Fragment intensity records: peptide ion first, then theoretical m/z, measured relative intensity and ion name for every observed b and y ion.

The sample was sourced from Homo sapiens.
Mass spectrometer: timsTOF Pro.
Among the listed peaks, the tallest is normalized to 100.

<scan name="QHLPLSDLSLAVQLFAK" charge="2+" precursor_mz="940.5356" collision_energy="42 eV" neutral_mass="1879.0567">
<peak_mz>266.125 365.218 379.209 478.302 589.346 606.361 705.429 776.466 791.405 889.551 904.489 976.583 1204.694 1274.710 1291.726 1501.862</peak_mz>
<I>38 18 100 25 10 3 12 10 26 21 7 13 11 7 22 3</I>
<label>"b2+" "y3+" "b3+" "y4+" "b5+" "y5+" "y6+" "y7+" "b7+" "y8+" "b8+" "y9+" "y11+" "b12+" "y12+" "y14+"</label>
</scan>

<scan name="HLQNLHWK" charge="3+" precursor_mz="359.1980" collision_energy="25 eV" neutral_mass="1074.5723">
<peak_mz>251.150 292.171 333.192 379.209 413.222 470.251 493.252 697.378</peak_mz>
<I>48 51 77 55 93 76 100 14</I>
<label>"b2+" "y4++" "y2+" "b3+" "y6++" "y3+" "b4+" "y5+"</label>
</scan>

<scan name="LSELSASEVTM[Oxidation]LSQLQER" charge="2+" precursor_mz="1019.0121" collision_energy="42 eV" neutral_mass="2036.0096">
<peak_mz>304.162 330.166 432.220 443.250 530.282 545.304 601.319 673.363 688.351 760.395 817.394 873.479 916.462 1017.510 1020.514 1121.562 1220.630 1277.629 1349.673 1436.705 1507.742</peak_mz>
<I>31 27 52 29 7 29 40 100 40 19 25 50 35 25 40 33 23 12 42 20 29</I>
<label>"y2+" "b3+" "y3+" "b4+" "b5+" "y4+" "b6+" "y5+" "b7+" "y6+" "b8+" "y7+" "b9+" "b10+" "y8+" "y9+" "y10+" "b12+" "y11+" "y12+" "y13+"</label>
</scan>

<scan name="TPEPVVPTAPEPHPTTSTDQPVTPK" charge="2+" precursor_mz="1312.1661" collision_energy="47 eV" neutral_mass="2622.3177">
<peak_mz>199.108 345.213 524.271 541.334 623.340 669.393 892.477 1271.648</peak_mz>
<I>85 94 44 16 100 69 32 47</I>
<label>"b2+" "y3+" "b5+" "y5+" "b6+" "y6+" "b9+" "y12+"</label>
</scan>

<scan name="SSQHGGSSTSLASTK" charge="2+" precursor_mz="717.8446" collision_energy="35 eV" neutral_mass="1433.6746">
<peak_mz>335.193 497.210 519.314 606.346 707.393 794.425 829.344 938.479 995.500 1132.559</peak_mz>
<I>46 42 52 80 97 68 100 89 38 37</I>
<label>"y3+" "b5+" "y5+" "y6+" "y7+" "y8+" "b9+" "y10+" "y11+" "y12+"</label>
</scan>

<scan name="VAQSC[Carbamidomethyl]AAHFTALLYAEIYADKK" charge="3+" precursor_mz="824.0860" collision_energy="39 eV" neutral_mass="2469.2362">
<peak_mz>275.208 299.171 390.235 461.272 537.245 572.764 607.327 624.335 663.869 685.848 688.308 699.387 737.419 825.367 866.462 867.419 937.499 963.012 972.436 1073.483 1086.543 1100.562 1144.520 1150.573 1186.091 1213.646 1257.604 1370.688</peak_mz>
<I>39 32 43 55 49 100 38 9 78 53 43 31 22 38 45 9 45 42 17 8 8 10 35 57 28 48 37 26</I>
<label>"y2+" "b3+" "y3+" "y4+" "b10++" "b11++" "y10++" "y5+" "y11++" "b13++" "b7+" "y12++" "y6+" "b8+" "y7+" "b16++" "y8+" "y17++" "b9+" "b10+" "y19++" "y9+" "b11+" "y20++" "y21++" "y10+" "b12+" "b13+"</label>
</scan>

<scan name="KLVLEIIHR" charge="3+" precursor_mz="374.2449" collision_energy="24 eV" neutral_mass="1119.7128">
<peak_mz>242.186 269.677 312.178 341.255 390.740 425.262 454.339 538.346 583.381 667.389 696.465 780.473 879.541</peak_mz>
<I>14 29 34 25 5 100 31 45 27 32 22 23 4</I>
<label>"b2+" "y4++" "y2+" "b3+" "y6++" "y3+" "b4+" "y4+" "b5+" "y5+" "b6+" "y6+" "y7+"</label>
</scan>

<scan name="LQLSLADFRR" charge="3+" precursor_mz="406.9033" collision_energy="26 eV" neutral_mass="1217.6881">
<peak_mz>297.161 389.222 432.738 478.288 489.280 553.309 593.315 664.353 777.437</peak_mz>
<I>90 93 100 55 75 71 62 64 30</I>
<label>"y4++" "y6++" "y7++" "y3+" "y8++" "y9++" "y4+" "y5+" "y6+"</label>
</scan>

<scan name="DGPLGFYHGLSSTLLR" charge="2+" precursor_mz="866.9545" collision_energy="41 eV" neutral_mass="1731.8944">
<peak_mz>270.108 383.193 440.214 502.335 587.282 589.367 676.399 750.346 789.483 846.504 887.405 944.426 983.563 1057.510 1146.627 1350.716</peak_mz>
<I>80 12 100 80 57 12 59 35 76 71 78 59 57 32 49 50</I>
<label>"b3+" "b4+" "b5+" "y4+" "b6+" "y5+" "y6+" "b7+" "y7+" "y8+" "b8+" "b9+" "y9+" "b10+" "y10+" "y12+"</label>
</scan>

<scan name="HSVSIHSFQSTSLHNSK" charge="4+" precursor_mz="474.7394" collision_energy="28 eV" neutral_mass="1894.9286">
<peak_mz>225.098 324.167 331.174 348.188 374.690 411.199 437.225 448.225 485.247 512.254 524.283 555.770 598.331 661.342 685.363 686.834 743.376 748.374 786.410 786.892 873.442 895.442 1001.501 1235.601</peak_mz>
<I>54 38 45 100 30 36 23 47 58 52 73 52 26 25 53 49 30 6 33 32 34 31 15 6</I>
<label>"b2+" "b3+" "b6++" "y3+" "b7++" "b4+" "y8++" "b8++" "y4+" "b9++" "b5+" "b10++" "y5+" "b6+" "y6+" "y12++" "y13++" "b7+" "y7+" "y14++" "y8+" "b8+" "y9+" "y11+"</label>
</scan>

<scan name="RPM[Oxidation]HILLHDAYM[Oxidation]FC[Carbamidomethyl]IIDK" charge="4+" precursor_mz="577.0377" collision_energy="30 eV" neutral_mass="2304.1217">
<peak_mz>254.161 262.140 326.173 375.224 382.715 398.207 401.197 439.257 488.308 507.787 538.255 565.300 600.819 646.289 648.339 651.340 682.351 714.818 755.868 764.424 795.407 827.902 829.403 877.508 909.418 942.442 1014.567 1105.506</peak_mz>
<I>14 17 40 74 58 23 28 41 58 100 47 50 84 7 45 40 43 42 39 27 38 6 30 27 39 6 20 13</I>
<label>"b2+" "y2+" "b5++" "y3+" "b6++" "y6++" "b3+" "b7++" "y4+" "b8++" "b4+" "b9++" "b10++" "y10++" "y5+" "b5+" "b11++" "y11++" "b12++" "b6+" "y6+" "y13++" "b13++" "b7+" "b14++" "y7+" "b8+" "y8+"</label>
</scan>

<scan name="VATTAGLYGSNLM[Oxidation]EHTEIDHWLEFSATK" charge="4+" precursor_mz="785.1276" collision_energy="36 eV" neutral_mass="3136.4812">
<peak_mz>553.298 682.341 781.369 795.425 831.893 857.415 921.936 981.504 1051.996 1109.018 1118.563 1152.534 1181.044 1262.576</peak_mz>
<I>39 63 57 29 82 87 100 13 54 33 78 66 51 76</I>
<label>"y5+" "y6+" "b15++" "y7+" "b16++" "y14++" "y15++" "y8+" "y17++" "y18++" "y9+" "y19++" "y20++" "y21++"</label>
</scan>

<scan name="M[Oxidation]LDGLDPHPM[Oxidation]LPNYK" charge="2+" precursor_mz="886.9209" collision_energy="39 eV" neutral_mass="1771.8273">
<peak_mz>433.175 521.272 546.259 634.356 661.286 878.444 1112.556 1227.583</peak_mz>
<I>47 24 100 49 46 35 26 47</I>
<label>"b4+" "y4+" "b5+" "y5+" "b6+" "y7+" "y9+" "y10+"</label>
</scan>